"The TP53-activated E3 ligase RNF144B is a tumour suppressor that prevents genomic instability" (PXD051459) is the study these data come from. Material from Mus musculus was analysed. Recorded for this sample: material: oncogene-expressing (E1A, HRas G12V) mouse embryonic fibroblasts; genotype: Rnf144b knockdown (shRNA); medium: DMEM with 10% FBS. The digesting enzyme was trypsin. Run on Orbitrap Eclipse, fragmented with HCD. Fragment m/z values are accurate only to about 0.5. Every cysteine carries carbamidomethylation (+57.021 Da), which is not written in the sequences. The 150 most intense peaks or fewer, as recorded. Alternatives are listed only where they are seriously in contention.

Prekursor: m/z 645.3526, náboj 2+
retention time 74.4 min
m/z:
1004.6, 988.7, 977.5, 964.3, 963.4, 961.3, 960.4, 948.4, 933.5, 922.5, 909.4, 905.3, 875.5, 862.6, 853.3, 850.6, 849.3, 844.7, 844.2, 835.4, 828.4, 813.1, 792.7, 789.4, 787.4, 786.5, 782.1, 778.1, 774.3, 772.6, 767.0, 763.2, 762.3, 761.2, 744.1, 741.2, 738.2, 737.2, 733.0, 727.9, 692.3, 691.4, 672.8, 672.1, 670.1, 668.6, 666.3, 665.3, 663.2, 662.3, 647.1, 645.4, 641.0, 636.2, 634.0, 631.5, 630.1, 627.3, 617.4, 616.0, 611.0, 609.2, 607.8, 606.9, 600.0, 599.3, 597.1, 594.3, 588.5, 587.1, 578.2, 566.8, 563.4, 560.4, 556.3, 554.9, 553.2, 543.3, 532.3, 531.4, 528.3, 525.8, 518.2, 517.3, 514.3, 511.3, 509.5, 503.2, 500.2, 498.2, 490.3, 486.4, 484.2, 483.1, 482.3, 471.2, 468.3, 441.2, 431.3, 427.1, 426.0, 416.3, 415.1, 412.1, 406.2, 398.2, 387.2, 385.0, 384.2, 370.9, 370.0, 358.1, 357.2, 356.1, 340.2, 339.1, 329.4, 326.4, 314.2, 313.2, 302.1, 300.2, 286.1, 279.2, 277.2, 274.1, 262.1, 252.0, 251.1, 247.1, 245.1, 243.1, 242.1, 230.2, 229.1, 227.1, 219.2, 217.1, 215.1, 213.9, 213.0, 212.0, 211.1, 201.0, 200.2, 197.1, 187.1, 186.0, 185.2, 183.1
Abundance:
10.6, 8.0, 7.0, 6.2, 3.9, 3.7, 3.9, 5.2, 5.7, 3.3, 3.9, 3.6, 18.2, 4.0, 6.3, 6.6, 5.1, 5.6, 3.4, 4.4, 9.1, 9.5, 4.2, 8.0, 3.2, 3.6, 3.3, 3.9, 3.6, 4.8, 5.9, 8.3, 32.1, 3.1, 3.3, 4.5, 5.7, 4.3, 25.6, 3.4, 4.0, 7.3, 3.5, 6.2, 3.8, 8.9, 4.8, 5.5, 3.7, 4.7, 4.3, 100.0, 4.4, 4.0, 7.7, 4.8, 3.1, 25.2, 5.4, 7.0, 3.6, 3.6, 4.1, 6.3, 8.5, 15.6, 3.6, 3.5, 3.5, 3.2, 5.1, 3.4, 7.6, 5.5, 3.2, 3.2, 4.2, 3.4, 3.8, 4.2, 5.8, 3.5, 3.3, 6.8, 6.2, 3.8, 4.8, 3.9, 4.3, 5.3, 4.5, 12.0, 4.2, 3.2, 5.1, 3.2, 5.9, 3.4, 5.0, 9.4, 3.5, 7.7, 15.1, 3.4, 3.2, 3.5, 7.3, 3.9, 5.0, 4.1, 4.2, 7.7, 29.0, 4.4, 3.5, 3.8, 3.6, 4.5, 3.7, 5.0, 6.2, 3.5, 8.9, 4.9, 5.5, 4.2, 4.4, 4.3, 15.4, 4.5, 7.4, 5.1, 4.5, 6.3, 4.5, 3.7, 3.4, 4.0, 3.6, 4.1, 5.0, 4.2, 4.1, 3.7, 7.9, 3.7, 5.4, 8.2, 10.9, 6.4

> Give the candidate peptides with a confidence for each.
* IGDELYLEPLK (99%)

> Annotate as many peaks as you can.
  286.1 b3
  357.2 y3
  358.1 y3 iso1
  387.2 a4
  415.1 b4
  486.4 y4
  528.3 b5
  599.3 y5
  762.3 y6
  763.2 y6 iso1
  875.5 y7
  933.5 b8
  1004.6 y8

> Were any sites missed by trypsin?
None.

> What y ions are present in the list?
y3, y4, y5, y6, y7 and y8.

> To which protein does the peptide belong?
Cell cycle checkpoint control protein RAD9A (Rad9a, Q9Z0F6), residues 23 to 33.